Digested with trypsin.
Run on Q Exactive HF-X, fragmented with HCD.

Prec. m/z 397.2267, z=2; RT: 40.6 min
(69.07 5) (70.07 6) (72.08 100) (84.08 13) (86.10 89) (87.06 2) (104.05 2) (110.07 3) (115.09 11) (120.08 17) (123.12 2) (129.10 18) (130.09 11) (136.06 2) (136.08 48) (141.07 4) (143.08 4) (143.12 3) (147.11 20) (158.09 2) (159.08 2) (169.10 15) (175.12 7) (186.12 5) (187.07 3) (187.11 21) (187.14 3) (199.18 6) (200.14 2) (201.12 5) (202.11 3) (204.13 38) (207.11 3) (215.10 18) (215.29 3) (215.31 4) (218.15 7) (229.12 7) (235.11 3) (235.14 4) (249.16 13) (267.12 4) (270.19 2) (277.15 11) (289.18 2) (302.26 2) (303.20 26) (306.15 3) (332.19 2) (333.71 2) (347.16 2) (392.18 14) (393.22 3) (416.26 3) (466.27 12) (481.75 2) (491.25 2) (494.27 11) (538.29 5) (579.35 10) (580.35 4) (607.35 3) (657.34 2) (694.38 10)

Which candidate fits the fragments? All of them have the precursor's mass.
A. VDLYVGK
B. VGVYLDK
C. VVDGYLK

A, sequence VDLYVGK.

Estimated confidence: near certain
Annotated peaks:
y1	147.11
y2	204.13
y3	303.20
y4	466.27
y5	579.35
y6	694.38
b2	215.10
b4	491.25
y1-H2O	129.10
y1-NH3	130.09
y2-H2O	186.12
a2	187.11
internal DL-CO	201.12
internal DL	229.12
internal LY-CO	249.16
internal LY	277.15
internal DLY	392.18
immonium V	72.08
immonium K-NH3	84.08
immonium L/I	86.10
immonium Y	136.08